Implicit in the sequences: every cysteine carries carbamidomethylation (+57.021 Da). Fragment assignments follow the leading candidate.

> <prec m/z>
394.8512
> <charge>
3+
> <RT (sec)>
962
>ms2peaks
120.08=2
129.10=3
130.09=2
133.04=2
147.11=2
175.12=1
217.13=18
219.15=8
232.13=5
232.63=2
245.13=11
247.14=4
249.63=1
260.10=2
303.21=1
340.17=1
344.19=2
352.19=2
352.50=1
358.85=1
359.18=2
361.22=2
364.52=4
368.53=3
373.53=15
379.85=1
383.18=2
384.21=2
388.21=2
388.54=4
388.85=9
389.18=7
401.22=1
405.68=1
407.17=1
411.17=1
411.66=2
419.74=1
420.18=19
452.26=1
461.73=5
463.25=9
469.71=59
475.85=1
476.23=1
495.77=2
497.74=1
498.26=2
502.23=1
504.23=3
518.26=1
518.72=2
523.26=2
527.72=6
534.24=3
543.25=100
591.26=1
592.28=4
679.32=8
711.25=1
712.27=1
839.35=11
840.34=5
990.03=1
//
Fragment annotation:
| m/z | ion |
|---|---|
| 147.11 | y1 |
| 303.21 | y2 |
| 463.25 | y3 |
| 232.13 | y3 2+ |
| 592.28 | y4 |
| 679.32 | y5 |
| 340.17 | y5 2+ |
| 839.35 | y6 |
| 420.18 | y6 2+ |
| 469.71 | y7 2+ |
| 543.25 | y8 2+ |
| 245.13 | b2 |
| 344.19 | b3 |
| 504.23 | b4 |
| 591.26 | b5 |
| 518.72 | b8 2+ |
| 129.10 | y1-H2O |
| 130.09 | y1-NH3 |
| 411.17 | y6-H2O 2+ |
| 411.66 | y6-NH3 2+ |
| 534.24 | y8-H2O 2+ |
| 217.13 | a2 |
| 476.23 | a4 |
| 388.85 | prec-H2O 3+ |
| 389.18 | prec-NH3 3+ |
| 219.15 | int(FV-CO) |
| 247.14 | int(FV) |
| 260.10 | int(VC) |
| 407.17 | int(FVC) |
| 120.08 | imm. F |
| 133.04 | imm. C(cam) |
Proposed peptide: PFVCSECRK - high
Precursor mass error: -0.3 ppm | Explained intensity: 80% | Cleavages seen: 8 of 8 | Neutral mass: 1181.532 Da

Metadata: The method of fragmentation was HCD. The sample consists of synthetic peptides.